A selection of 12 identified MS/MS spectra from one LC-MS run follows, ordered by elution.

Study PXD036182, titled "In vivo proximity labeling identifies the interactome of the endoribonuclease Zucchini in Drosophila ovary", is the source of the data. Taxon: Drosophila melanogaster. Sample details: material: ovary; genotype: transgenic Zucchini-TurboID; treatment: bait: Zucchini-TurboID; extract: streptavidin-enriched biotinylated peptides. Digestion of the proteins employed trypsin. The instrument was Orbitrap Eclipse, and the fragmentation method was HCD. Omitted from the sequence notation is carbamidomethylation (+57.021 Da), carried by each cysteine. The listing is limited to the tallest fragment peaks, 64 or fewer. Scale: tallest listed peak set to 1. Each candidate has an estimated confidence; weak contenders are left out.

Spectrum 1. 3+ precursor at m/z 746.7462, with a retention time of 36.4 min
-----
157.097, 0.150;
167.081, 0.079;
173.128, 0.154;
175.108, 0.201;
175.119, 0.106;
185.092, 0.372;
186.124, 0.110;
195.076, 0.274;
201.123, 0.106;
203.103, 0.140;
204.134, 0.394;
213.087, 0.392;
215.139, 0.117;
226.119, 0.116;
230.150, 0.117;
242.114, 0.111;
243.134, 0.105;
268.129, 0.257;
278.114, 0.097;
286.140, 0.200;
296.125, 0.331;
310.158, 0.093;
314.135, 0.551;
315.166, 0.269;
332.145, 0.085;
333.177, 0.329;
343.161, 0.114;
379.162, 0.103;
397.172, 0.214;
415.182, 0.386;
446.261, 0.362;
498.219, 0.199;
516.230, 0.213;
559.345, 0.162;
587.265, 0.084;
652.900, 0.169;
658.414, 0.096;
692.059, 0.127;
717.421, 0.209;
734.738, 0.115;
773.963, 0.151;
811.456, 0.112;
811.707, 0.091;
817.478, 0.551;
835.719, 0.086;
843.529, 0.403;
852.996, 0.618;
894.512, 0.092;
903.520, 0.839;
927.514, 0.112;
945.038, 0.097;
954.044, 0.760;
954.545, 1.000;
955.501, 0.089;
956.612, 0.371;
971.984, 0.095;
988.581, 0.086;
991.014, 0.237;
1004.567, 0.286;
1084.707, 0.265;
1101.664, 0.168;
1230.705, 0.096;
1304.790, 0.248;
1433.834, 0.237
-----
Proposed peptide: [Acetyl]-STTTTASIEGYKLGKVIIEGK (near certain, 99%)
Fragment assignments: 204.134 (y2); 333.177 (y3); 446.261 (y4); 559.345 (y5); 658.414 (y6); 843.529 (y8); 956.612 (y9); 1084.707 (y10); 1304.790 (y12); 652.900 (y12(2+)); 1433.834 (y13); 717.421 (y13(2+)); 773.963 (y14(2+)); 817.478 (y15(2+)); 852.996 (y16(2+)); 903.520 (y17(2+)); 954.044 (y18(2+)); 1004.567 (y19(2+)); 332.145 (b3); 186.124 (y2-H2O); 315.166 (y3-H2O); 894.512 (y17-H2O(2+)); 945.038 (y18-H2O(2+)); 213.087 (b2-H2O); 314.135 (b3-H2O); 415.182 (b4-H2O); 516.230 (b5-H2O); 587.265 (b6-H2O); 203.103 (a2); 173.128 (int. SI-CO); 201.123 (int. SI); 215.139 (int. IE-CO); 243.134 (int. IE); 954.545 (y18(2+) 13C)

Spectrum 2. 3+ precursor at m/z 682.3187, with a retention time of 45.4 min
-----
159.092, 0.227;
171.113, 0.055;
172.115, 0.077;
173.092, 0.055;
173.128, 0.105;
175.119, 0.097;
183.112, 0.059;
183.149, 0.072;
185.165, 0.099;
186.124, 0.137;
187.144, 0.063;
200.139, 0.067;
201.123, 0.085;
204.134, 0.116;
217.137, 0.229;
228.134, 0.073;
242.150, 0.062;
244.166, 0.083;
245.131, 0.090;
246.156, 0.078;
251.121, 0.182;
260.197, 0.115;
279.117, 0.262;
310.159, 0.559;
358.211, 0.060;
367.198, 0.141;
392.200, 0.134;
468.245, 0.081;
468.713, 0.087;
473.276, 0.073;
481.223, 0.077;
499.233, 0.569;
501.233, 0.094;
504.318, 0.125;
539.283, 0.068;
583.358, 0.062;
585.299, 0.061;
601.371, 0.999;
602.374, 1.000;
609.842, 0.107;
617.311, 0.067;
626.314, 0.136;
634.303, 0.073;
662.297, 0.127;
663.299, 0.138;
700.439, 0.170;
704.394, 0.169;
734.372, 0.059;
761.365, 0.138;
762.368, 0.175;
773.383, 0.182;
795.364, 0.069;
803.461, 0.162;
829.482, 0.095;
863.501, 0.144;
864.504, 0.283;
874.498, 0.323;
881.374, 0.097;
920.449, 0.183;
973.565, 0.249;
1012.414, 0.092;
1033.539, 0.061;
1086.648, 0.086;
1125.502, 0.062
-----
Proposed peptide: MLNPHCQMLFFSATYGK (near certain, 99%)
Fragment assignments: 204.134 (y2); 367.198 (y3); 468.245 (y4); 539.283 (y5); 626.314 (y6); 773.383 (y7); 920.449 (y8); 1033.539 (y9); 795.364 (y13(2+)); 245.131 (b2); 881.374 (b7); 1012.414 (b8); 1125.502 (b9); 186.124 (y2-H2O); 217.137 (a2)
Likely also present: MFIVAVTGGIATGK, charge 2, m/z 682.89; its peaks: 279.117 (b2); 392.200 (b3); 704.394 (y8); 803.461 (y9); 874.498 (y10); 973.565 (y11); 1086.648 (y12)

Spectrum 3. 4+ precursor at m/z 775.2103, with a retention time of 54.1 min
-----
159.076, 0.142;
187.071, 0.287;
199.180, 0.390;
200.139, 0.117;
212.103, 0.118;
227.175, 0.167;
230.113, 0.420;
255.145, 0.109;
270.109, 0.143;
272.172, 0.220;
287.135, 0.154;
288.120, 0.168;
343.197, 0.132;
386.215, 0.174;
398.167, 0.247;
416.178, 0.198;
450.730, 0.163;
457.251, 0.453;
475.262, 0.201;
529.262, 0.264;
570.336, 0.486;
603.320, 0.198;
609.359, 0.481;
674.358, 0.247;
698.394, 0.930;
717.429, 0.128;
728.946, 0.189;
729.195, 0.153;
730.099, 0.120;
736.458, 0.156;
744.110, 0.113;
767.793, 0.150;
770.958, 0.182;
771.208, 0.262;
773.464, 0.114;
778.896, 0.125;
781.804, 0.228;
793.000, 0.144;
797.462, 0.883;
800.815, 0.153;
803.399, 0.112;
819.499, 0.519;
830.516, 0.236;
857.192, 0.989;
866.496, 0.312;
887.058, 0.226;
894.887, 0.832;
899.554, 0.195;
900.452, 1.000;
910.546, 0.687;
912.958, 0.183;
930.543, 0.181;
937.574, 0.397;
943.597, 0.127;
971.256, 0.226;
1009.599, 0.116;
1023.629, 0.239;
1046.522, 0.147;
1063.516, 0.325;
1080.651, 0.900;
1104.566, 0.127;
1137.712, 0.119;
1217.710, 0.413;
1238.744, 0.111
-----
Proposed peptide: ADTQLLLLRLTKGEISKHGLLVQLANPR (near certain, 99%)
Fragment assignments: 272.172 (y2); 386.215 (y3); 457.251 (y4); 570.336 (y5); 698.394 (y6); 797.462 (y7); 910.546 (y8); 1023.629 (y9); 1080.651 (y10); 1217.710 (y11); 609.359 (y11(2+)); 773.464 (y14(2+)); 866.496 (y16(2+)); 930.543 (y17(2+)); 744.110 (y20(3+)); 781.804 (y21(3+)); 819.499 (y22(3+)); 857.192 (y23(3+)); 894.887 (y24(3+)); 937.574 (y25(3+)); 971.256 (y26(3+)); 187.071 (b2); 288.120 (b3); 416.178 (b4); 529.262 (b5); 1238.744 (b11); 1009.599 (b18(2+)); 730.099 (b20(3+)); 767.793 (b21(3+)); 800.815 (b22(3+)); 255.145 (y2-NH3); 270.109 (b3-H2O); 398.167 (b4-H2O); 159.076 (a2); 770.958 (prec-NH3(4+)); 212.103 (int. NP); 230.113 (int. TQ); 343.197 (int. TQL); 771.208 (prec-NH3(4+) 13C)
Likely also present: LIPTITARFSTETKLEEMQQFFAKYPEAGAGTAAR, charge 5, m/z 775.60; its peaks: 227.175 (b2); 475.262 (y5); 603.320 (y7); 674.358 (y8); 803.399 (y9); 900.452 (y10); 1063.516 (y11)

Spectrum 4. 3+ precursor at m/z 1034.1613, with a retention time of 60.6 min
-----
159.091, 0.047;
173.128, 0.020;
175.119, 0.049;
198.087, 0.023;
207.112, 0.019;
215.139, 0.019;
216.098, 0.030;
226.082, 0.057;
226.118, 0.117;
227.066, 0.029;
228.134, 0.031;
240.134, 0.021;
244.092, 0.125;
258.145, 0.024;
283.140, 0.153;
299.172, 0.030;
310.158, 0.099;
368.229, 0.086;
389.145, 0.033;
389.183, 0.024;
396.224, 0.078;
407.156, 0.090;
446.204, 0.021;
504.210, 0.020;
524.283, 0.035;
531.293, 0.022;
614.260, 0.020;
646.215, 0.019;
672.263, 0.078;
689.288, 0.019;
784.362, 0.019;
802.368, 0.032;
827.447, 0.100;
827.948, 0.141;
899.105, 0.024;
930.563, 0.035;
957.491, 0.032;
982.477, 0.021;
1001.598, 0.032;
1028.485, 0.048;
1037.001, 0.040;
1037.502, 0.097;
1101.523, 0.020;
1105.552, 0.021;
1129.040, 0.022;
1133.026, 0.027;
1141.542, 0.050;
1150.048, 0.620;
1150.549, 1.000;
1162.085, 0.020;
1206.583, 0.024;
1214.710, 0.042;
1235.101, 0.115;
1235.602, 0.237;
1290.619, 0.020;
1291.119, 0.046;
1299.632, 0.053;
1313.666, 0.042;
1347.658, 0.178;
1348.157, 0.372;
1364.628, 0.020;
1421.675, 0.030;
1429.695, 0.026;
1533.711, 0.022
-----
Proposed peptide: QDYPQGIPECGSDALRFALCAYITQAR (very likely, 90%)
Fragment assignments: 175.119 (y1); 982.477 (y8); 1313.666 (y11); 827.447 (y14(2+)); 1037.001 (y18(2+)); 1101.523 (y19(2+)); 1150.048 (y20(2+)); 1206.583 (y21(2+)); 1235.101 (y22(2+)); 1347.658 (y24(2+)); 244.092 (b2); 407.156 (b3); 504.210 (b4); 689.288 (b6); 802.368 (b7); 1141.542 (y20-NH3(2+)); 1290.619 (y23-NH3(2+)); 226.082 (b2-H2O); 227.066 (b2-NH3); 389.145 (b3-H2O); 614.260 (b5-H2O); 672.263 (b6-NH3); 784.362 (b7-H2O); 216.098 (a2); 283.140 (int. PQG); 299.172 (int. QGI); 389.183 (int. YPQ); 396.224 (int. PQGI); 446.204 (int. YPQG); 646.215 (int. PECGSD); 827.948 (y14(2+) 13C); 1150.549 (y20(2+) 13C); 1235.602 (y22(2+) 13C); 1291.119 (y23-NH3(2+) 13C); 1348.157 (y24(2+) 13C)

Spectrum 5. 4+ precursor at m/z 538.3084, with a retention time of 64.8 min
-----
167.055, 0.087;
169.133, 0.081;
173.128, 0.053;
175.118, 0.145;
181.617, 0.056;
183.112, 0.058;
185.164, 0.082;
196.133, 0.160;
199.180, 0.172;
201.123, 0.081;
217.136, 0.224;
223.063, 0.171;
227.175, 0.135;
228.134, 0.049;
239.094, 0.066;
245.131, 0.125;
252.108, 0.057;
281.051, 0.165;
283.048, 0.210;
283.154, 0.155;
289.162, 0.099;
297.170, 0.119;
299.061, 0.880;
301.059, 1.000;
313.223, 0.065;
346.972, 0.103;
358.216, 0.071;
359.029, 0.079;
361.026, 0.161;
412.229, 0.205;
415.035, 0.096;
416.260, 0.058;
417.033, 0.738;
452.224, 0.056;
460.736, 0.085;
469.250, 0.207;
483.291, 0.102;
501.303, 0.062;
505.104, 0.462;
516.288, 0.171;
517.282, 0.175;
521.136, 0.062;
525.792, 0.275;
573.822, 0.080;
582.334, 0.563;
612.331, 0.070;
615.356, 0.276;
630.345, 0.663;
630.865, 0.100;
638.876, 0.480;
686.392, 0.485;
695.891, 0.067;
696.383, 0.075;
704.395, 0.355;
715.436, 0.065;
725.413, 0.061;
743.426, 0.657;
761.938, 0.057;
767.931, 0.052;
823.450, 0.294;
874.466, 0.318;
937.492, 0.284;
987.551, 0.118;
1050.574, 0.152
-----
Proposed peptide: KAISTEIMLLLNHAVNINR (near certain, 99%)
Fragment assignments: 175.118 (y1); 289.162 (y2); 516.288 (y4); 615.356 (y5); 686.392 (y6); 823.450 (y7); 412.229 (y7(2+)); 937.492 (y8); 469.250 (y8(2+)); 1050.574 (y9); 525.792 (y9(2+)); 582.334 (y10(2+)); 638.876 (y11(2+)); 704.395 (y12(2+)); 313.223 (b3); 501.303 (b5); 630.345 (b6); 743.426 (b7); 874.466 (b8); 987.551 (b9); 460.736 (y8-NH3(2+)); 517.282 (y9-NH3(2+)); 573.822 (y10-NH3(2+)); 183.112 (b2-NH3); 483.291 (b5-H2O); 612.331 (b6-H2O); 725.413 (b7-H2O); 715.436 (a7); 173.128 (int. IS-CO); 199.180 (int. LL-CO); 201.123 (int. IS); 217.136 (int. IM-CO); 227.175 (int. LL); 228.134 (int. LN); 245.131 (int. IM); 252.108 (int. NH); 358.216 (int. IML)

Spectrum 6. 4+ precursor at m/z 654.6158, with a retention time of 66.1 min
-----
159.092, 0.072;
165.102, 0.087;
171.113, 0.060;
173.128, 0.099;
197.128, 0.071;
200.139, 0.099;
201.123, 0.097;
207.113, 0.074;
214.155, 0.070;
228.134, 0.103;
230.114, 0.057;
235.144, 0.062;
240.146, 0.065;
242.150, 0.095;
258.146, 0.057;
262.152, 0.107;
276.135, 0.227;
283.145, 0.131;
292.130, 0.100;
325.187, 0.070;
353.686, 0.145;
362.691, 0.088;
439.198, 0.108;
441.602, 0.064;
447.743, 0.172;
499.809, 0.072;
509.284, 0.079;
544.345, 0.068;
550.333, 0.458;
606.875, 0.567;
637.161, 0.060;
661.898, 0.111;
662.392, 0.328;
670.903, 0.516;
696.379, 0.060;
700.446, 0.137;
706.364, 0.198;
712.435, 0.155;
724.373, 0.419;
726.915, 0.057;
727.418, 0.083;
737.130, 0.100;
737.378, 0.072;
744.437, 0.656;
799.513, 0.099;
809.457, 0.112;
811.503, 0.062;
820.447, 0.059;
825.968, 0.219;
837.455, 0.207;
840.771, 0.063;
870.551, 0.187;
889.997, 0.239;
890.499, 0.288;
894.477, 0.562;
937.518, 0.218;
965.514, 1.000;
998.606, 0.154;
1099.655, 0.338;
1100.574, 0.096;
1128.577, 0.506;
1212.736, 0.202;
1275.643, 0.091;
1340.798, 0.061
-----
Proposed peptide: [Gln->pyro-Glu]-QAGLRQSLGAYFQLTQAVRLGNLK (near certain, 99%)
Fragment assignments: 544.345 (y5); 700.446 (y6); 799.513 (y7); 870.551 (y8); 998.606 (y9); 499.809 (y9(2+)); 1099.655 (y10); 550.333 (y10(2+)); 1212.736 (y11); 606.875 (y11(2+)); 1340.798 (y12); 670.903 (y12(2+)); 744.437 (y13(2+)); 825.968 (y14(2+)); 889.997 (y16(2+)); 509.284 (b5); 724.373 (b7); 362.691 (b7(2+)); 837.455 (b8); 894.477 (b9); 447.743 (b9(2+)); 965.514 (b10); 1128.577 (b11); 1275.643 (b12); 661.898 (y12-H2O(2+)); 662.392 (y12-NH3(2+)); 706.364 (b7-H2O); 353.686 (b7-H2O(2+)); 696.379 (a7); 809.457 (a8); 937.518 (a10); 171.113 (int. GL); 173.128 (int. SL-CO); 200.139 (int. NL-CO); 201.123 (int. SL); 214.155 (int. QL-CO); 228.134 (int. NL); 230.114 (int. TQ); 242.150 (int. QL); 258.146 (int. SLG); 276.135 (int. FQ); 292.130 (int. GAY); 439.198 (int. YFQ); 890.499 (y16(2+) 13C)

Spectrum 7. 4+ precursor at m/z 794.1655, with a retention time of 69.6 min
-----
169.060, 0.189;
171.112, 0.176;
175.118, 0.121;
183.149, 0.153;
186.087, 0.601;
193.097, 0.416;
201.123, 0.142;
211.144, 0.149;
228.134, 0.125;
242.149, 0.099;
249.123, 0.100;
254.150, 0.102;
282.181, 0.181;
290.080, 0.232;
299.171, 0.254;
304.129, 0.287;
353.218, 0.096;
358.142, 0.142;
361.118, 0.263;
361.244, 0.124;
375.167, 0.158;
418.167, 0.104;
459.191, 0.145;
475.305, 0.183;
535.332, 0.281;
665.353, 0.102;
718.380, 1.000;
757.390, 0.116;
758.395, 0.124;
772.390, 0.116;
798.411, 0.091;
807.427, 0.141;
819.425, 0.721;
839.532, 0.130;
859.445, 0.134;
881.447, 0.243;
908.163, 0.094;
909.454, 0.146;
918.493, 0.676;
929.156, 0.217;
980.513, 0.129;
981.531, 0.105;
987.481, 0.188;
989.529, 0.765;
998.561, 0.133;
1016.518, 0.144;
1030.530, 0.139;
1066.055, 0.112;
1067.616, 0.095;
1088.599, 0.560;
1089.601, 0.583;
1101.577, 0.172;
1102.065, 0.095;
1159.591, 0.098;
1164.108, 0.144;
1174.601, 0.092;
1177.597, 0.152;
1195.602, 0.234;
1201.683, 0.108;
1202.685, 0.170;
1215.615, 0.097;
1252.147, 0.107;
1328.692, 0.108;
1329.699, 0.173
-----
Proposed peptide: GQLSNSGKLLCGLGAGVCEAIVAVTPMETIK (near certain, 99%)
Fragment assignments: 361.244 (y3); 718.380 (y6); 819.425 (y7); 918.493 (y8); 989.529 (y9); 1088.599 (y10); 1201.683 (y11); 859.445 (y16(2+)); 186.087 (b2); 299.171 (b3); 772.390 (b8); 998.561 (b10); 1215.615 (b12); 1328.692 (b13); 757.390 (b16(2+)); 169.060 (b2-NH3); 981.531 (b10-NH3); 798.411 (b17-NH3(2+)); 171.112 (int. GL); 201.123 (int. LS); 228.134 (int. GLG); 242.149 (int. QL); 290.080 (int. CE); 358.142 (int. PME); 361.118 (int. CEA); 459.191 (int. TPME); 1089.601 (y10 13C); 1329.699 (b13 13C)

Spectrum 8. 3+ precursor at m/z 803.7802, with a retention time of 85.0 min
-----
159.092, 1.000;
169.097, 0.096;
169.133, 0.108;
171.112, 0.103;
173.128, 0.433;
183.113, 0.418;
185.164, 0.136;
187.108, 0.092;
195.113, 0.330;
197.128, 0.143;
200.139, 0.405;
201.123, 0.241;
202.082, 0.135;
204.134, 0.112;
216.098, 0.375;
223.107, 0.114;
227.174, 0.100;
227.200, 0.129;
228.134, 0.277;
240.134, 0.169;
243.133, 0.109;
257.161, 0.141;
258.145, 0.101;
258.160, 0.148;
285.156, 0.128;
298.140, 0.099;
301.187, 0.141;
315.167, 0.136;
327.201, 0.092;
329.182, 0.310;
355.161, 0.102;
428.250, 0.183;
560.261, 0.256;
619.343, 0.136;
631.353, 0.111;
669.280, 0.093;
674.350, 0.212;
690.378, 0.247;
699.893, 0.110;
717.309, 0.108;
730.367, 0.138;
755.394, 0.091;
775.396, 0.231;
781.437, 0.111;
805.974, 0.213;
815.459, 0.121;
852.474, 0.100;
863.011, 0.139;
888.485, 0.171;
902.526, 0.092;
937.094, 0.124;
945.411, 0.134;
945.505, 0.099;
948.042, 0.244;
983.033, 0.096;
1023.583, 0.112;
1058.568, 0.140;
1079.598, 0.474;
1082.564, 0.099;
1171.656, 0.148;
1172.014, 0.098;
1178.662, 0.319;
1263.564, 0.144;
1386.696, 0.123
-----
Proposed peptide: ADTNLGNILVNLILSKGIPCQR (very likely, 90%)
Fragment assignments: 560.261 (y4); 730.367 (y6); 945.505 (y8); 1058.568 (y9); 1171.656 (y10); 699.893 (y12(2+)); 805.974 (y14(2+)); 948.042 (y17(2+)); 669.280 (b7-NH3)

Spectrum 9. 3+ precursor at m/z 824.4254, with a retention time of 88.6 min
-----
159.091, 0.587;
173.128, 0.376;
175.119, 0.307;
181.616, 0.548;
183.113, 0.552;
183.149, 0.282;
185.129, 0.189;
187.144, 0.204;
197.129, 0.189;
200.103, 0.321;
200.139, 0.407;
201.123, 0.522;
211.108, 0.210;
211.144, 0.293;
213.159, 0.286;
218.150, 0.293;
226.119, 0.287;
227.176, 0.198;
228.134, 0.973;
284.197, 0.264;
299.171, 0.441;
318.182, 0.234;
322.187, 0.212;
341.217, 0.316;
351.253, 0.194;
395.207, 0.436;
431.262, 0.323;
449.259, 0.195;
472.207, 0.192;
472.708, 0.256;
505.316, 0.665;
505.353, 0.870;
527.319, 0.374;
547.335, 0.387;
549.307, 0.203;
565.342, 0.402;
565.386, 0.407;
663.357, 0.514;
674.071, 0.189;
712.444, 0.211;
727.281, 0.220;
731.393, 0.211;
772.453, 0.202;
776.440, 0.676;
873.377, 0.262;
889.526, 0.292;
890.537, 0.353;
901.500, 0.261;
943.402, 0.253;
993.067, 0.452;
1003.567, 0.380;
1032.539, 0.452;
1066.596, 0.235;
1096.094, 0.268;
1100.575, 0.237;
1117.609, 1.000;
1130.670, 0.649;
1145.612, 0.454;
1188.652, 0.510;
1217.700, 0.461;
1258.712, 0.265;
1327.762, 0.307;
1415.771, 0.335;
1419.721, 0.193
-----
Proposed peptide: QGGGQMNAQAINLANNLLNNLFR (near certain, 99%)
Fragment assignments: 175.119 (y1); 322.187 (y2); 549.307 (y4); 663.357 (y5); 776.440 (y6); 889.526 (y7); 1003.567 (y8); 1117.609 (y9); 1188.652 (y10); 1415.771 (y12); 943.402 (b10); 1100.575 (y9-NH3); 727.281 (b8-NH3); 299.171 (int. AIN); 341.217 (int. INL)

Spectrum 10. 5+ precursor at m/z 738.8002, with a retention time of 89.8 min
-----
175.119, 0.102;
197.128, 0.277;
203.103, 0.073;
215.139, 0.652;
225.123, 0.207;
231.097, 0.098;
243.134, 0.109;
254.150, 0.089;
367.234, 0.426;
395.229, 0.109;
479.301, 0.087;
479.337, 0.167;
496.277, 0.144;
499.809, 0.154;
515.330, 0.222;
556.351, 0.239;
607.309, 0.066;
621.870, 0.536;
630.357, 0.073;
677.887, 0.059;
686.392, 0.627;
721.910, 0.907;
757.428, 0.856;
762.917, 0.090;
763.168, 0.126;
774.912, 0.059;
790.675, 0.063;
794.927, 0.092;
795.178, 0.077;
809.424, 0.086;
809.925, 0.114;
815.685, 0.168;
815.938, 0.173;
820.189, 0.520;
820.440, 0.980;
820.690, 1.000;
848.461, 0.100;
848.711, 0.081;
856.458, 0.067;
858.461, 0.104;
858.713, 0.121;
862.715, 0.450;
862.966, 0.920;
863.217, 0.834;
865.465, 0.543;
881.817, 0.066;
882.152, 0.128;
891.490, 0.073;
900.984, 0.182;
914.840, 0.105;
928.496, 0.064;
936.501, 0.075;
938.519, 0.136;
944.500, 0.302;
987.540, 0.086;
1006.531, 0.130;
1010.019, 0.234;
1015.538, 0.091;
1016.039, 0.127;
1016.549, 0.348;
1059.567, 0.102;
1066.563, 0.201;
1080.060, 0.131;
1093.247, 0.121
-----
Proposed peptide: ELGITESFAVKRQVLMSASEAAEMILRVDNIIR (near certain, 99%)
Fragment assignments: 175.119 (y1); 515.330 (y4); 630.357 (y5); 499.809 (y8(2+)); 556.351 (y9(2+)); 621.870 (y10(2+)); 686.392 (y11(2+)); 721.910 (y12(2+)); 757.428 (y13(2+)); 865.465 (y15(2+)); 900.984 (y16(2+)); 944.500 (y17(2+)); 1010.019 (y18(2+)); 1066.563 (y19(2+)); 881.817 (y23(3+)); 914.840 (y24(3+)); 938.519 (y25(3+)); 987.540 (y26(3+)); 1016.549 (y27(3+)); 1059.567 (y28(3+)); 1093.247 (y29(3+)); 243.134 (b2); 856.458 (y15-H2O(2+)); 225.123 (b2-H2O); 395.229 (b4-H2O); 496.277 (b5-H2O); 936.501 (b17-H2O(2+)); 1015.538 (b19-H2O(2+)); 1016.039 (b19-NH3(2+)); 1080.060 (b20-H2O(2+)); 215.139 (a2); 203.103 (int. TE-CO); 231.097 (int. TE); 882.152 (y23(3+) 13C)

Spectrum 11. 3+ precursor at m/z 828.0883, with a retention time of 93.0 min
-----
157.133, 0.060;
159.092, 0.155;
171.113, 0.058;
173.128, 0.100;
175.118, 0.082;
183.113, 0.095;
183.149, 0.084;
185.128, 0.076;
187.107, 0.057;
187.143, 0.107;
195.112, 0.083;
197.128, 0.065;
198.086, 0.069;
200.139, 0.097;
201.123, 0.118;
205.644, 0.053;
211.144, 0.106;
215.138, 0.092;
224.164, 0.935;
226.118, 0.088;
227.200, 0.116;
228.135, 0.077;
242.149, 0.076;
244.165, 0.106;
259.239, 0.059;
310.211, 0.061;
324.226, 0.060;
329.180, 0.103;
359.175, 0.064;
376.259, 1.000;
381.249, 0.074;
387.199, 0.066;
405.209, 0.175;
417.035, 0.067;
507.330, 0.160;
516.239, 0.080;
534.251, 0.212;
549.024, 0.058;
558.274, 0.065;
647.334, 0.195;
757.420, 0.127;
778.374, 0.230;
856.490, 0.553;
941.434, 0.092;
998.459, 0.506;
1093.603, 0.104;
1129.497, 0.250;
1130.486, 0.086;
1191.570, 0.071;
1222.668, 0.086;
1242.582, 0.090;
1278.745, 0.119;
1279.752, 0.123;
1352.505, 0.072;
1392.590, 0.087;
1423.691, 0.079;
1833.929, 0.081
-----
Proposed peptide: VPLIGFTGAPWTLMGYMIEGGGSK (very likely, 90%)
Fragment assignments: 405.209 (y5); 534.251 (y6); 647.334 (y7); 778.374 (y8); 941.434 (y9); 998.459 (y10); 1129.497 (y11); 1242.582 (y12); 197.128 (b2); 310.211 (b3); 856.490 (b9); 387.199 (y5-H2O); 516.239 (y6-H2O); 1222.668 (b12-H2O); 226.118 (int. GAP); 324.226 (int. PLI); 381.249 (int. PLIG); 159.092 (Imm-W)

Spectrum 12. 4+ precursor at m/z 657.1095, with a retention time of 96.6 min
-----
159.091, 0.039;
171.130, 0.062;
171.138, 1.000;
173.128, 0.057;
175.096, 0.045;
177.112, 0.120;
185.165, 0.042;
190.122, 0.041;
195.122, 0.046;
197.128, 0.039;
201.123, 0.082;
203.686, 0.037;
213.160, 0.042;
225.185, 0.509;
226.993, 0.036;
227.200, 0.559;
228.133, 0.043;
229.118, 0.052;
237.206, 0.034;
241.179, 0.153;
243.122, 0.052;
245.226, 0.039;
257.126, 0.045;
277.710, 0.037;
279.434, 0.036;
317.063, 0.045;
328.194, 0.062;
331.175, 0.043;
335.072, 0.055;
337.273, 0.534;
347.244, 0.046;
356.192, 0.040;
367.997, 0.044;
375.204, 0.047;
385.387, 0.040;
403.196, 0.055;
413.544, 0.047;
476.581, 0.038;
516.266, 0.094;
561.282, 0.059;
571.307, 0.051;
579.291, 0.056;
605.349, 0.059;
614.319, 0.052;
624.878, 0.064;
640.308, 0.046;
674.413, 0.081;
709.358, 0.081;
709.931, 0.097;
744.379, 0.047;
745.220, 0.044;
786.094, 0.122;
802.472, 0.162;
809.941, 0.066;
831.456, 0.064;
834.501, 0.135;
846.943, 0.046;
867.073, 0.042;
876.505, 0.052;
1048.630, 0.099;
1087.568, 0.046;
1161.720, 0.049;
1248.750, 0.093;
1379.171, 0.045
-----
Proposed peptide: VTSDLVEMFGQAVSLTISTVSKGKK (very likely, 90%)
Fragment assignments: 834.501 (y8); 1048.630 (y10); 1161.720 (y11); 1248.750 (y12); 624.878 (y12(2+)); 674.413 (y13(2+)); 709.931 (y14(2+)); 802.472 (y16(2+)); 201.123 (b2); 516.266 (b5); 744.379 (b7); 173.128 (a2)